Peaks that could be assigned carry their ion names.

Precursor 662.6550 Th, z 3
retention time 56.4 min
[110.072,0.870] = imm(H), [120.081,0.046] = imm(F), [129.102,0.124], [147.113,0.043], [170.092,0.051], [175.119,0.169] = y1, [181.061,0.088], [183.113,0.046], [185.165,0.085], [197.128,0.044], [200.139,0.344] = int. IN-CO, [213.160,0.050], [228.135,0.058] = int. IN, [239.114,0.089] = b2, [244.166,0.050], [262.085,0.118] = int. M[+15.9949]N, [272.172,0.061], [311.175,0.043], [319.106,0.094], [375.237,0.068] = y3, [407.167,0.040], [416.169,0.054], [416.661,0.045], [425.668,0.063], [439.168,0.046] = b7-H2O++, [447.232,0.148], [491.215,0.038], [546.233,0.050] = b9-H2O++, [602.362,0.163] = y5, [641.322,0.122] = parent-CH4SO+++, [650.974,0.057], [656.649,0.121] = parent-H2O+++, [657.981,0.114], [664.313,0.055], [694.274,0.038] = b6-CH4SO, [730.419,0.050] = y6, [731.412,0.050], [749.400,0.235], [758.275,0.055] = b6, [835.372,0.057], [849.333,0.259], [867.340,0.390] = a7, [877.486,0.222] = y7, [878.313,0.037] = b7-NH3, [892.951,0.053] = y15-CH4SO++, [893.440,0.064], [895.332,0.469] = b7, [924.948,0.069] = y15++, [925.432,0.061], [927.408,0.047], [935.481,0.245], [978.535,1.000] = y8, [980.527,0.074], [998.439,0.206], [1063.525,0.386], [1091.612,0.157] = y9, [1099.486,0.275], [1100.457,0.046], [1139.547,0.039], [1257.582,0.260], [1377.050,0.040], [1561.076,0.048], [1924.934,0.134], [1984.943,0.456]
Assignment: HTEEM[+15.9949]NHITFQINSIR (prob. 99%)
Formula: C84H132N26O28S | Error: +0.3 ppm | Bond coverage: 10 of 15 | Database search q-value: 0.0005 | Species: Drosophila melanogaster | Residues whose order the peaks leave open: E3-N6, I12-N13, S14-I15

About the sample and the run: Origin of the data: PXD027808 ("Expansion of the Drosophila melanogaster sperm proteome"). This sample is of Drosophila melanogaster origin. Recorded for this sample: strain: w1118; material: sperm from seminal vesicles; time: 7 days old; medium: cornmeal medium. The proteins had been digested by trypsin. Data acquired on Q Exactive.